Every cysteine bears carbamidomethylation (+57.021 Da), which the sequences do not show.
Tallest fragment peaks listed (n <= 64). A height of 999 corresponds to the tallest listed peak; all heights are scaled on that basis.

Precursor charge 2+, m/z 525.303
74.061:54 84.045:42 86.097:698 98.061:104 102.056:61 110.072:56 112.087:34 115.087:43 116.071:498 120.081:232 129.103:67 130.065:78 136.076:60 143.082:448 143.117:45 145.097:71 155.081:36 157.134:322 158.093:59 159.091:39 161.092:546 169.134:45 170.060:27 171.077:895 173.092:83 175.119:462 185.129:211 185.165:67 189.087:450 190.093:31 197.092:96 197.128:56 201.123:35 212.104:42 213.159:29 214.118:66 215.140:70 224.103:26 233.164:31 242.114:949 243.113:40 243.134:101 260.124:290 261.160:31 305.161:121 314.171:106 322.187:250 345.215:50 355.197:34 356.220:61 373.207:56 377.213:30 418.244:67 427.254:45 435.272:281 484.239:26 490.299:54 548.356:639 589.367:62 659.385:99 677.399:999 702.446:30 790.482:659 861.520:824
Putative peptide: STALELLFR - very strong, 99%
Modified residues: none
Monoisotopic mass: 1048.5917 Da
Matched intensity: 82%
Bonds covered: 7 of 8
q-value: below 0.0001
Protein's organism: Frankia alni
Order not fixed by the main ion series: S1-T2
Assigned peaks:
| m/z | ion |
|---|---|
| 74.061 | immonium T |
| 84.045 | immonium E-H2O |
| 86.097 | immonium L/I |
| 102.056 | immonium E |
| 112.087 | immonium R-NH3 |
| 120.081 | immonium F |
| 145.097 | int TA-CO |
| 155.081 | int TA-H2O |
| 157.134 | int AL-CO |
| 158.093 | y(1)-NH3 |
| 161.092 | a(2) |
| 171.077 | b(2)-H2O |
| 173.092 | int TA |
| 175.119 | y(1) |
| 185.129 | int AL |
| 189.087 | b(2) |
| 190.093 | b(2) 13C |
| 215.140 | int LE-CO |
| 233.164 | int LF-CO |
| 242.114 | b(3)-H2O |
| 243.134 | int LE |
| 260.124 | b(3) |
| 261.160 | int LF |
| 305.161 | y(2)-NH3 |
| 314.171 | int ALE |
| 322.187 | y(2) |
| 345.215 | a(4) |
| 355.197 | b(4)-H2O |
| 356.220 | int LEL |
| 373.207 | b(4) |
| 418.244 | y(3)-NH3 |
| 427.254 | int ALEL |
| 435.272 | y(3) |
| 484.239 | b(5)-H2O |
| 548.356 | y(4) |
| 659.385 | y(5)-H2O |
| 677.399 | y(5) |
| 790.482 | y(6) |
| 861.520 | y(7) |

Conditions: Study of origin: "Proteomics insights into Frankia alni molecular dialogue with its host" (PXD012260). In terms of species, the sample is from Frankia alni ACN14a. Sample details: strain: ACN14a. Protein cleavage by trypsin. Spectra were acquired on Q Exactive.